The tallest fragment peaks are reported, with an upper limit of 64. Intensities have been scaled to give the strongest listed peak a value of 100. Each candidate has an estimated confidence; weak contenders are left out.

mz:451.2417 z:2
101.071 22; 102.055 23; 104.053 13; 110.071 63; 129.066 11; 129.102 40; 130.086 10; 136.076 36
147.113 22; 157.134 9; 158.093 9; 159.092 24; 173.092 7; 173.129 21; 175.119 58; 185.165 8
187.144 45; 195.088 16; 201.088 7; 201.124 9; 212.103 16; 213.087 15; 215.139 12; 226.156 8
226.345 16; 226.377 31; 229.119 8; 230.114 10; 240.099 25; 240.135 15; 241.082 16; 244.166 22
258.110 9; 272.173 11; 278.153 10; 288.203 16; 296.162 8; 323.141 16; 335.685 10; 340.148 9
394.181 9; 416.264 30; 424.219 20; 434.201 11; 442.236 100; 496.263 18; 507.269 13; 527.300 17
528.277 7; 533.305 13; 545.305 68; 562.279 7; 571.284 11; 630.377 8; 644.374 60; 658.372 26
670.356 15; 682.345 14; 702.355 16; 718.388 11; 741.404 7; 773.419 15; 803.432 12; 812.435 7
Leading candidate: QEVEQLR, 99%
Modifications: none; Molecular formula: C37H64N12O14; Monoisotopic mass: 900.4665 Da; Precursor error: +2.6 ppm; Matched intensity: 40%; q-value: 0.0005; Order taken from the database: none
Fragment annotation:
a1: 101.07
imm. E: 102.06
y1-NH3: 158.09
y1: 175.12
a2: 230.11
b2-H2O: 240.10
b2-NH3: 241.08
b2: 258.11
y2: 288.20
b3-NH3: 340.15
y3: 416.26
p-H2O++: 442.24
y4-H2O: 527.30
y4-NH3: 528.28
y4: 545.31
y5: 644.37
y6: 773.42

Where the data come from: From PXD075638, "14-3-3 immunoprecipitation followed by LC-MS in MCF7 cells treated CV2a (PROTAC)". The sample was taken from Homo sapiens. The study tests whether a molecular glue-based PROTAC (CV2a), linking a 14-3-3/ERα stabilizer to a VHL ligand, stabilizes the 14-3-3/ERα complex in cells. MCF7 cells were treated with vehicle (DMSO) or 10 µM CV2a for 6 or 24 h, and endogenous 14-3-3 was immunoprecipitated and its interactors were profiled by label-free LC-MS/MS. Enzyme: trypsin. The peptide ions were fragmented by HCD; the mass spectrometer was Orbitrap Exploris 480.